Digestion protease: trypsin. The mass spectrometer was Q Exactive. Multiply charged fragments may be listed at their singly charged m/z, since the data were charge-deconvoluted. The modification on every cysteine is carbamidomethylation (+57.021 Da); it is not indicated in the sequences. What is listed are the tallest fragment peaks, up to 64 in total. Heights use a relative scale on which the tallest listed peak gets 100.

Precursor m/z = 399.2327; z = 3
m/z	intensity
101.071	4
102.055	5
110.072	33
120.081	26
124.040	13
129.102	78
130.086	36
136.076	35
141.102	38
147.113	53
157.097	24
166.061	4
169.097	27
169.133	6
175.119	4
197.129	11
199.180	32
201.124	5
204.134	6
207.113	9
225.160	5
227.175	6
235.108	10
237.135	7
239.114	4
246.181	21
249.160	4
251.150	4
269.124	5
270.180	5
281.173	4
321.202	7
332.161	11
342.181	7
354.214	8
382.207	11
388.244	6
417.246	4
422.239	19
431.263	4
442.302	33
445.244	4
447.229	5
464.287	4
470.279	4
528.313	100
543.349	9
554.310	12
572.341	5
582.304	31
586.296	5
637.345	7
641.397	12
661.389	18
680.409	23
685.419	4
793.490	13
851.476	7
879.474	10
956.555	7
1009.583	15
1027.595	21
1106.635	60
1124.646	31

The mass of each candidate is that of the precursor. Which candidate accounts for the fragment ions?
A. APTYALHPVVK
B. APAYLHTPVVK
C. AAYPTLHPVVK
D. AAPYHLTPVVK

Answer: B
Looking at matched b and y ions, we get 6 for A, 10 for B, 5 for C and 7 for D.

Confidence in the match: 99%
Peak assignments:
y(1)-H2O	129.102
y(10)-H2O	1106.635
y(1)	147.113
a(2)	141.102
y(1)-NH3	130.086
Y immonium	136.076
y(4)	442.302
H immonium	110.072
y(10)	1124.646
int. PAYLH	582.304
b(2)	169.097
y(6)	680.409
y(9)	1027.595
y(2)	246.181
y(9)-H2O	1009.583
y(7)	793.490
y(10)-NH3 2+	554.310
int. PAY	332.161
int. PV	197.129
int. AY	235.108
int. AY-CO	207.113
y(5)	543.349
y(8)	956.555
int. PV-CO	169.133
y(7)-H2O 2+	388.244
int. PAYL	445.244
int. LH	251.150
int. HT	239.114